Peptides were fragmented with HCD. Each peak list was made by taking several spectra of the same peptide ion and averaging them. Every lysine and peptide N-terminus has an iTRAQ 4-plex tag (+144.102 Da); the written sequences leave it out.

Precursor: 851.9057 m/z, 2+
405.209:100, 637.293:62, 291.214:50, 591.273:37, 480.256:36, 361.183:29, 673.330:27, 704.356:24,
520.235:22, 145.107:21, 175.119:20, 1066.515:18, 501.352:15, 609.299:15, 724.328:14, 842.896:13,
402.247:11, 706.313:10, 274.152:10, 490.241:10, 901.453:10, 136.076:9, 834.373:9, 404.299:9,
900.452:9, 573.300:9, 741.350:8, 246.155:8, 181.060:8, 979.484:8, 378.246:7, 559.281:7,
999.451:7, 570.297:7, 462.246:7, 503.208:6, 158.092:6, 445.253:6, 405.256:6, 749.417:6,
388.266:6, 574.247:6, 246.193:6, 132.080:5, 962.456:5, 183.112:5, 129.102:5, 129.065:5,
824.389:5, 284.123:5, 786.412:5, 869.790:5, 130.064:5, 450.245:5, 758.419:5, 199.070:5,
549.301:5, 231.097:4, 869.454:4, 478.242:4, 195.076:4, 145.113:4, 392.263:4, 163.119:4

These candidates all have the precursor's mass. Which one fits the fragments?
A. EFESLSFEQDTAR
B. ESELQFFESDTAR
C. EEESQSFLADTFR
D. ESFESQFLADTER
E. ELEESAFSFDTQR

Result: D, ESFESQFLADTER. b and y ions matched in the spectrum: 6 for A, 6 for B, 5 for C, 13 for D and 3 for E.

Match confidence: 99%
Matched peaks:
175.119 → y1 +R
405.209 → y3 +TE
520.235 → y4 +D
591.273 → y5 +A
704.356 → y6 +L
979.484 → y8 +QF
490.241 → y8²⁺
1066.515 → y9 +S
274.152 → b1 +E
361.183 → b2 +S
637.293 → b4 +FE
724.328 → b5 +S
999.451 → b7 +QF
158.092 → y1-NH3
503.208 → y4-NH3
574.247 → y5-NH3
962.456 → y8-NH3
706.313 → b5-H2O
834.373 → b6-H2O
246.155 → a1
480.256 → a3
609.299 → a4
842.896 → prec-H2O²⁺
231.097 → int. TE
145.107 → cleaved tag